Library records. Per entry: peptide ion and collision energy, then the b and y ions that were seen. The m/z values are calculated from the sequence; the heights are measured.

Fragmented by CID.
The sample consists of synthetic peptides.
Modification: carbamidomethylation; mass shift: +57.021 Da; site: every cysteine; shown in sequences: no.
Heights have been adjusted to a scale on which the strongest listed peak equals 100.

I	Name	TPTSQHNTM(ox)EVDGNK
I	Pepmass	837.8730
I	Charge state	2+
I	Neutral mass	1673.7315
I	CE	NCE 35
ProductMz|abundance|assignment
261.156|4.8|y2
318.177|61.3|y3
433.204|29.2|y4
434.201|2.3|b8²⁺
515.246|23.5|b5
532.273|34.5|y5
572.240|8.6|b10²⁺
580.754|15.6|y10²⁺
621.775|2.8|b11²⁺
644.783|2.9|y11²⁺
652.305|15.2|b6
661.315|19.7|y6
679.288|14.1|b12²⁺
688.299|40.2|y12²⁺
707.799|7.5|b13²⁺
738.823|83.0|y13²⁺
766.348|33.9|b7
787.349|20.6|y14²⁺
808.351|16.1|y7
867.396|11.3|b8
909.398|19.7|y8
1014.431|18.1|b9
1023.441|48.2|y9
1143.474|26.3|b10
1160.500|53.3|y10
1242.542|41.4|b11
1288.559|11.0|y11
1357.569|100.0|b12
1375.591|19.0|y12
1414.590|13.6|b13
1476.638|2.7|y13
1528.633|4.8|b14

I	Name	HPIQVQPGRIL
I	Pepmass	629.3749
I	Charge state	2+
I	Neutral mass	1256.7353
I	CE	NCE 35
ProductMz|abundance|assignment
235.119|58.8|b2
288.169|6.4|b5²⁺
342.214|2.0|y6²⁺
348.203|4.2|b3
352.198|0.1|b6²⁺
401.287|3.1|y3
429.235|1.7|b8²⁺
455.777|7.0|y8²⁺
458.309|4.3|y4
476.262|1.9|b4
507.286|9.7|b9²⁺
555.361|48.0|y5
560.846|100.0|y10²⁺
563.828|46.6|b10²⁺
575.330|7.1|b5
683.420|16.2|y6
703.389|12.7|b6
782.488|12.9|y7
800.441|0.6|b7
857.463|1.2|b8
910.547|39.3|y8
1013.564|0.5|b9
1023.631|80.5|y9
1120.684|15.4|y10
1126.648|0.4|b10

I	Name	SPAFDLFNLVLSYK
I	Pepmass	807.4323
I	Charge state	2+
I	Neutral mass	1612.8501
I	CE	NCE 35
ProductMz|abundance|assignment
256.129|7.8|b3
310.176|6.6|y2
397.208|38.3|y3
403.198|7.5|b4
492.282|6.5|y8²⁺
510.292|63.7|y4
518.225|19.4|b5
606.337|2.7|y10²⁺
609.361|21.4|y5
631.309|23.0|b6
715.390|5.5|y12²⁺
763.916|21.4|y13²⁺
836.488|46.4|y7
892.420|4.7|b8
983.556|100.0|y8
1005.504|17.4|b9
1096.640|28.7|y9
1104.572|20.7|b10
1211.667|68.5|y10
1217.656|34.1|b11
1304.688|1.6|b12
1358.735|25.0|y11
1429.773|12.2|y12
1467.752|3.1|b13